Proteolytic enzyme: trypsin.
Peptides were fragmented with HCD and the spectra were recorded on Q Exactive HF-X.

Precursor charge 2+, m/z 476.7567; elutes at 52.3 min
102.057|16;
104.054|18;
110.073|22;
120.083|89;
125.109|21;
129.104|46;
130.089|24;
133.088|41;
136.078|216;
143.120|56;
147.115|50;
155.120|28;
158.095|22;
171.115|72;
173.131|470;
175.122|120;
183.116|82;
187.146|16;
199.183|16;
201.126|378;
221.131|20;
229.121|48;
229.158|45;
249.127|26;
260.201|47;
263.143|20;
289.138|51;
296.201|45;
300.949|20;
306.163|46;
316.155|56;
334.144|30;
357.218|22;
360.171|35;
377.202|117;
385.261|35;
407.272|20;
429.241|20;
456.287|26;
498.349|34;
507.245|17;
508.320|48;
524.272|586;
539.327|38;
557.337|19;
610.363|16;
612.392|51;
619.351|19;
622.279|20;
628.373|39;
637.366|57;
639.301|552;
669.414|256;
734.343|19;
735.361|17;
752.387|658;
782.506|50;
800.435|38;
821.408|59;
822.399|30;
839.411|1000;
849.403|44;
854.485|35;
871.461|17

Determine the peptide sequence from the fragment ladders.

The neutral mass is 951.499 Da for the 2+ precursor at m/z 476.7567.

y ions, from the C-terminus, starting at water plus a proton (19.018):
y1 175.122: +156.104 = R
y2 306.163: +131.041 = M
y3 377.202: +71.039 = A
y4 524.272: +147.070 = F
y5 639.301: +115.029 = D
y6 752.387: +113.086 = L/I
MH+ - last y ion: 200.12 = a mass that would fit L/I + S, or T + V

Beginning at a proton (1.007), read the b ions from the N-terminus:
b2 201.126: +200.119 = a mass that would fit L/I + S, or T + V
b4 429.241: +228.115 = a mass that would fit D + L/I, or E + V

What the steps support is {200.119}LDFAMR; they leave the rest open. Leu and Ile weigh the same, so both are written L.

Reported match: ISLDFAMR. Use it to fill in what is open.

- IS: calculated 200.116, observed 200.119
Peptide mass: 951.485 Da (calculated).

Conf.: secure
Assigned peaks: 104.054 imm(M), 120.083 imm(F), 158.095 y1-17, 173.131 a2, 175.122 y1, 183.116 b2-18, 201.126 b2, 229.121 LD internal, 289.138 y2-17, 296.201 b3-18, 306.163 y2, 316.155 SLD internal, 334.144 DFA internal, 360.171 y3-17, 377.202 y3, 429.241 b4, 507.245 y4-17, 524.272 y4, 622.279 y5-17, 639.301 y5, 735.361 y6-17, 752.387 y6, 821.408 y7-18, 822.399 y7-17